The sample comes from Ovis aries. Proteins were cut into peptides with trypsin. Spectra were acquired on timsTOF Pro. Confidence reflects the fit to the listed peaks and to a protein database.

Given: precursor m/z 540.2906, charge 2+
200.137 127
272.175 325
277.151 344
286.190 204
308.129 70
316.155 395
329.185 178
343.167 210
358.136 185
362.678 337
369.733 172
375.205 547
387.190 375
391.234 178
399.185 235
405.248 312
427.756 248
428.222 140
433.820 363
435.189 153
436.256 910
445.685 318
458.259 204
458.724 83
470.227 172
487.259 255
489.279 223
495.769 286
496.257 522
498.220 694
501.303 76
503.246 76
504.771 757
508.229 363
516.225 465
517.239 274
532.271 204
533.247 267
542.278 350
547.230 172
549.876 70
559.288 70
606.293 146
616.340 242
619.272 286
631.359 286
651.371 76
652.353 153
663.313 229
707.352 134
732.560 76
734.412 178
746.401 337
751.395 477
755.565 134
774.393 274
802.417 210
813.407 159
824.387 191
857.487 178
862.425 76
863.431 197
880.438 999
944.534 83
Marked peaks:
* 436.256 = y4
* 751.395 = y7
* 880.438 = y8
* 504.771 = y9 2+
* 200.137 = b2
* 329.185 = b3
* 862.425 = b8
* 863.431 = y8-NH3
* 495.769 = y9-H2O 2+
* 496.257 = y9-NH3 2+
* 458.724 = b9-NH3 2+
* 458.259 = int(KETV)
Peptide candidates:
1. AKETVDAFAK - 98%
PTMs: none; Formula: C48H78N12O16; Theoretical neutral mass: 1078.5659 Da; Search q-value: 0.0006; Residues the ladder does not order: T4-D6, A7-F8, A9-K10